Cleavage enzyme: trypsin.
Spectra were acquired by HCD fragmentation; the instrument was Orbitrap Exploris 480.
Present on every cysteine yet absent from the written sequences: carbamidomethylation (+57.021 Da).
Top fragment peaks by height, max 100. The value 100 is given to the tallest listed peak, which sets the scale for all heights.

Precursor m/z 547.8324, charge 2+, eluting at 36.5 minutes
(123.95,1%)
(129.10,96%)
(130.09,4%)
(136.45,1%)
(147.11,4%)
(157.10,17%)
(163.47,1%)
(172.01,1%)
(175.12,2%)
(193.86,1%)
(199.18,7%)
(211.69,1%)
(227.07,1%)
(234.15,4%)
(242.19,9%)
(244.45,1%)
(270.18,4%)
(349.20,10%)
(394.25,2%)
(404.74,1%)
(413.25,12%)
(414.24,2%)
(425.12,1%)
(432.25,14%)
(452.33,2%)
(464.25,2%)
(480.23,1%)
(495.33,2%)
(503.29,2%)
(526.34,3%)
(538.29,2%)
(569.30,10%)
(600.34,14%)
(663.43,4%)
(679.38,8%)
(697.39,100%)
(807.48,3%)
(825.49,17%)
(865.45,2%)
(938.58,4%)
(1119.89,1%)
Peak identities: y1 +K at 147.11; y2 +S at 234.15; y4 +PT at 432.25; y5 +A at 503.29; y6 +P at 600.34; y7 +P at 697.39; y7++ at 349.20; y8 +K at 825.49; y8++ at 413.25; y9 +I at 938.58; b1 +(+43.01)-L at 157.10; b2 +I at 270.18; b4 +KP at 495.33; b6 +PA at 663.43; y1-NH3 at 130.09; y4-H2O at 414.24; y7-H2O at 679.38; y8-H2O at 807.48; y8-NH3++ at 404.74; a1 at 129.10; a2 at 242.19; KPPA internal at 394.25; PPAPT internal at 464.25
Best match: (+43.01)-LIKPPAPTSK
Posterior probability: 90%
Modified residues: carbamylation on the N-terminus | Molecular formula: C50H87N13O14 | Calculated mass: 1093.6495 Da | Explained intensity: 89% | Backbone bonds with an ion: 8 of 9 | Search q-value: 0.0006